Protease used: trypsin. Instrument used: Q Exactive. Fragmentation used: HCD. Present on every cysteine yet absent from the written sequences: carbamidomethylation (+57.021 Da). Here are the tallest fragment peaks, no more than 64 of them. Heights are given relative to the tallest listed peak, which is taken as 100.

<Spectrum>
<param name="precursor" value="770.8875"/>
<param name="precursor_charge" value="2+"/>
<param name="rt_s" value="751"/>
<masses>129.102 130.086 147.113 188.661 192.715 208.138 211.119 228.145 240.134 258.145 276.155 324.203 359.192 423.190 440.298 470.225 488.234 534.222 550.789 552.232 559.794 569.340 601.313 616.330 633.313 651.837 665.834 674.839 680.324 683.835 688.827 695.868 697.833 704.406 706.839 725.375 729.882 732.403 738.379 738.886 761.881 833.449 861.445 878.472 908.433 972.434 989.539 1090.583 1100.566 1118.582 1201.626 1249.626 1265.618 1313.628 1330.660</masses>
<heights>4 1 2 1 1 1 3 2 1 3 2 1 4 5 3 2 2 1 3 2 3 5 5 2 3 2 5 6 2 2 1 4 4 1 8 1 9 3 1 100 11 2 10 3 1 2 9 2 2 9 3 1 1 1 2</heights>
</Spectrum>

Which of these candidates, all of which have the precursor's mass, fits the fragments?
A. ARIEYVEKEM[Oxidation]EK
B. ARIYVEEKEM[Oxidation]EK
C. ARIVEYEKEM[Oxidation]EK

Answer: C

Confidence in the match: 0.99
Peak assignments:
- 129.10: y1-H2O
- 130.09: y1-NH3
- 147.11: y1
- 211.12: b2-NH3
- 228.15: b2
- 258.15: y2-H2O
- 276.16: y2
- 324.20: b3-NH3
- 359.19: y3-CH4SO
- 423.19: y3
- 440.30: b4
- 488.23: y4-CH4SO
- 534.22: y4-H2O
- 550.79: b9-H2O²⁺
- 552.23: y4
- 559.79: b9²⁺
- 569.34: b5
- 616.33: y5-CH4SO
- 633.31: b10²⁺
- 680.32: y5
- 688.83: b11-H2O²⁺
- 697.83: b11²⁺
- 704.41: a6
- 732.40: b6
- 738.89: prec-CH4SO²⁺
- 761.88: prec-H2O²⁺
- 833.45: a7
- 861.45: b7
- 908.43: y7-CH4SO
- 972.43: y7
- 989.54: b8
- 1090.58: a9
- 1100.57: b9-H2O
- 1118.58: b9
- 1201.63: b10-CH4SO
- 1249.63: y10-CH4SO
- 1265.62: b10
- 1313.63: y10
- 1330.66: b11-CH4SO